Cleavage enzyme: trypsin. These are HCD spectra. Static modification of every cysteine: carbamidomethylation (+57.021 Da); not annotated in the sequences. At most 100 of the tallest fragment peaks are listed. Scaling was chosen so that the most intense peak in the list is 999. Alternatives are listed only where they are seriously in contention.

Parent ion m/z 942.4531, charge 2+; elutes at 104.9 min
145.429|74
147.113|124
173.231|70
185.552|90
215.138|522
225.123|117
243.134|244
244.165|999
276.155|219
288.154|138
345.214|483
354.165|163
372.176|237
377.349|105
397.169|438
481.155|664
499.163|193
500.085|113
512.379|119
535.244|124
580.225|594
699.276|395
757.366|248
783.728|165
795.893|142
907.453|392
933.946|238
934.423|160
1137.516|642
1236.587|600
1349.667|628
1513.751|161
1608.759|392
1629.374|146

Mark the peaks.
y1 +K 147.11 | y2 +E 276.16 | y9 1137.52 | y10 +V 1236.59 | y11 +L 1349.67 | b2 +EI 243.13 | b3 +E 372.18 | b4 +Y 535.24 | b13 1608.76 | b2-H2O 225.12 | b3-H2O 354.17 | a2 215.14 | parent-NH3(2+) 933.95

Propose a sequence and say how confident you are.
EIEYLVDDNRVFDEK [99%]

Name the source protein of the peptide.
Uncharacterized protein (Bd2680, Q6MJT8, Bdellovibrio bacteriovorus), residues 848 to 862.

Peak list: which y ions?
y1, y2, y9, y10 and y11.

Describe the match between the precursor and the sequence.
From the calculated m/z, 942.4547, an error of -1.7 ppm follows.